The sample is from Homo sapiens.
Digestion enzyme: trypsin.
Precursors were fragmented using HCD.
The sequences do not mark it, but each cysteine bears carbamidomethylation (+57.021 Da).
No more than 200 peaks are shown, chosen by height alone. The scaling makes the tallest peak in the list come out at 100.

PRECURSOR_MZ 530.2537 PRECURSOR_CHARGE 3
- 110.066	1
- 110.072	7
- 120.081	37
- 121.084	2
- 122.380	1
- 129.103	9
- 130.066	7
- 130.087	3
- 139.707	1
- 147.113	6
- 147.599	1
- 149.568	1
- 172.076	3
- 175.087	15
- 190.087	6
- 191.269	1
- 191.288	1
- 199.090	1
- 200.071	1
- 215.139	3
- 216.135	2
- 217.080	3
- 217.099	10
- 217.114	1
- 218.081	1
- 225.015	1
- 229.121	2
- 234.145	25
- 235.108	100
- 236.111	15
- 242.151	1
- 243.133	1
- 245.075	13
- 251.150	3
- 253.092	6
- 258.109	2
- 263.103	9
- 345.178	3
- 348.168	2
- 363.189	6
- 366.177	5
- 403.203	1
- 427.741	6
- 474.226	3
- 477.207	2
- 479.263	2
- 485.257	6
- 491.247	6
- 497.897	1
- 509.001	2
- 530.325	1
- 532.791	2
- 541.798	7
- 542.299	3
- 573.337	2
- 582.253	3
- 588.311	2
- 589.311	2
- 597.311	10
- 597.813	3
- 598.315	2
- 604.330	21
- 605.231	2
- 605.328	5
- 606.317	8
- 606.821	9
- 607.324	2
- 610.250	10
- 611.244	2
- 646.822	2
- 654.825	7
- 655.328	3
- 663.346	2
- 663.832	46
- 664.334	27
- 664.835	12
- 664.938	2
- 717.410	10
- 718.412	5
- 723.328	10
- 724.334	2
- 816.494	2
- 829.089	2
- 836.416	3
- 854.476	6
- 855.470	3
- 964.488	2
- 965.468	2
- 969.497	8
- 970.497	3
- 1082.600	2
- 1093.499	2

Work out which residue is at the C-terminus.
K = lysine.

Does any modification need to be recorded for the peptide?
Yes, the peptide has deamidation on N6.

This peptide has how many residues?
Peptide length = 13 residues.

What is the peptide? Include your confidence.
DFDELN[Deamidated]HILQESK
Est. probability: 99%

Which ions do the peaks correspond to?
147.11 y1, 234.15 y2, 363.19 y3, 491.25 y4, 604.33 y5, 717.41 y6, 854.48 y7, 427.74 y7²⁺, 969.50 y8, 485.26 y8²⁺, 1082.60 y9, 541.80 y9²⁺, 606.32 y10²⁺, 663.83 y11²⁺, 263.10 b2, 129.10 y1-H2O, 130.09 y1-NH3, 216.14 y2-H2O, 345.18 y3-H2O, 474.23 y4-NH3, 532.79 y9-H2O²⁺, 597.31 y10-H2O²⁺, 654.83 y11-H2O²⁺, 235.11 a2, 215.14 int(EL-CO), 229.12 int(LN[Deamidated]), 242.15 int(LQ), 243.13 int(EL), 245.08 int(DE), 251.15 int(HI), 253.09 int(N[Deamidated]H), 258.11 int(QE), 366.18 int(LN[Deamidated]H), 479.26 int(LN[Deamidated]HI), 110.07 imm. H, 120.08 imm. F, 121.08 imm. F 13C, 236.11 a2 13C, 542.30 y9²⁺ 13C, 597.81 y10-H2O²⁺ 13C, 598.32 y10-H2O²⁺ 13C2, 605.33 y5 13C, 606.82 y10²⁺ 13C, 607.32 y10²⁺ 13C2, 655.33 y11-H2O²⁺ 13C, 664.33 y11²⁺ 13C, 664.84 y11²⁺ 13C2, 718.41 y6 13C, 970.50 y8 13C